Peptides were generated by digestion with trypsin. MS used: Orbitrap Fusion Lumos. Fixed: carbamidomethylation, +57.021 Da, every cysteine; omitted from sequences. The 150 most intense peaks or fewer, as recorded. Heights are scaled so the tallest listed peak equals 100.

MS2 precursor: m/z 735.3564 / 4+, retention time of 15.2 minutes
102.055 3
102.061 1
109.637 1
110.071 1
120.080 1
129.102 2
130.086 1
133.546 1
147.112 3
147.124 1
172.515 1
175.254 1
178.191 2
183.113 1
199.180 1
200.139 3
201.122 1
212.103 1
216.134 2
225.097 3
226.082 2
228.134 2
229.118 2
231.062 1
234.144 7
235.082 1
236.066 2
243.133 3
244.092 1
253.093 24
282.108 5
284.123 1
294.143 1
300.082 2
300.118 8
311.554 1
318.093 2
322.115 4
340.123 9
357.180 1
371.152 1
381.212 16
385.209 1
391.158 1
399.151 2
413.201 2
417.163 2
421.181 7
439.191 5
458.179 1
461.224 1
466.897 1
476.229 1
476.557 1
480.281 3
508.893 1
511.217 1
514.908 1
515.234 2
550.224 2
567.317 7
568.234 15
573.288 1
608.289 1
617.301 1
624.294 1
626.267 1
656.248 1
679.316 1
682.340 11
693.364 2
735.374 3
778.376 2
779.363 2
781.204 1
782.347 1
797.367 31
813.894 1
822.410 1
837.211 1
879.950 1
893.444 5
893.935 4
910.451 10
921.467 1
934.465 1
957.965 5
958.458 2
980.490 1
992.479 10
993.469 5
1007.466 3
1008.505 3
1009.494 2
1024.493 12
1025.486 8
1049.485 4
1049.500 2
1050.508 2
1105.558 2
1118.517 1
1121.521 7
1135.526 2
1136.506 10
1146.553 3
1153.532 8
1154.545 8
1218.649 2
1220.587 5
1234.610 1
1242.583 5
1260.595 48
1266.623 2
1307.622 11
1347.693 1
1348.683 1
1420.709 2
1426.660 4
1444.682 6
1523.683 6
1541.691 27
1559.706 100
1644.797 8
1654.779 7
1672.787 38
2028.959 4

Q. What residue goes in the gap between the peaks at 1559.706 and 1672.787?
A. Observed difference: 113.081. Matching residue: leucine or isoleucine (L/I). Residue mass: 113.084.

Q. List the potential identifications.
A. DHSVEPLRDPNPSDLLENLDDSVFSK (0.99)

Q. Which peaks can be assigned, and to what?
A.
102.055,Imm-E
110.071,Imm-H
120.080,Imm-F
129.102,y1-H2O
130.086,y1-NH3
147.112,y1
200.139,internal NL-CO
201.122,internal VE-CO
212.103,internal PN
216.134,y2-H2O
225.097,a2
226.082,internal EN-H2O
228.134,internal NL
229.118,internal VE
231.062,internal DD
234.144,y2
235.082,b2-H2O
243.133,internal LE
244.092,internal EN
253.093,b2
282.108,internal PSD-H2O
300.082,internal DDS-H2O
300.118,internal PSD
318.093,internal DDS
322.115,b3-H2O
340.123,b3
381.212,y3
413.201,internal SVEP
417.163,internal DDSV
421.181,b4-H2O
439.191,b4
480.281,y4
511.217,internal PNPSD
550.224,b5-H2O
567.317,y5
568.234,b5
624.294,internal PNPSDL
682.340,y6
693.364,internal PLRDPN
778.376,b7
779.363,y7-H2O
797.367,y7
893.444,b16²⁺
910.451,y8
934.465,b8
957.965,b17²⁺
1007.466,y9-NH3
1024.493,y9
1049.500,b9
1050.508,b9 13C
1135.526,y10-H2O
1136.506,y10-NH3
1146.553,b10
1153.532,y10
1154.545,y10 13C
1242.583,b11-H2O
1260.595,b11
1266.623,y11
1426.660,b13-H2O
1444.682,b13
1541.691,b14-H2O
1559.706,b14
1644.797,a15
1654.779,b15-H2O
1672.787,b15
2028.959,b18